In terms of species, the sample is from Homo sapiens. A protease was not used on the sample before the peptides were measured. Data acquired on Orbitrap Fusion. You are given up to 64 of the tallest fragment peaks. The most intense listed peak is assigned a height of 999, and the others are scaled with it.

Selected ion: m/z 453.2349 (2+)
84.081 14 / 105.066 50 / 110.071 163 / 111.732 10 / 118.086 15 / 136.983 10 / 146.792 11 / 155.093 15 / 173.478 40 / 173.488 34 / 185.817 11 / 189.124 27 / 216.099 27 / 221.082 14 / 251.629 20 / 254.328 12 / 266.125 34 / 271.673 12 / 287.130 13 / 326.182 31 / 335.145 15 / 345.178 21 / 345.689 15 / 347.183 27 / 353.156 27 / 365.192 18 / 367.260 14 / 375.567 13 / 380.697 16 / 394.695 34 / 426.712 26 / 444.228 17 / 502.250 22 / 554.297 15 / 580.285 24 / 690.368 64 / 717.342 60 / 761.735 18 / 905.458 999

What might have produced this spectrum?
SQHQVHAV (secure, 99%)

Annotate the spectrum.
  110.071 imm(H)
  118.086 y1
  189.124 y2
  216.099 b2
  326.182 y3
  335.145 b3-H2O
  345.689 y6(2+)
  353.156 b3
  365.192 HQV internal
  394.695 b7(2+)
  444.228 parent-H2O(2+)
  502.250 HQVH internal
  580.285 b5
  690.368 y6
  717.342 b6
  905.458 parent

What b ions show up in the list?
b2, b3, b5, b6 and b7.

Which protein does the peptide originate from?
Mediator of RNA polymerase II transcription subunit 17 (MED17, Q9NVC6), residues 530 to 537.

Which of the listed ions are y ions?
y1, y2, y3 and y6.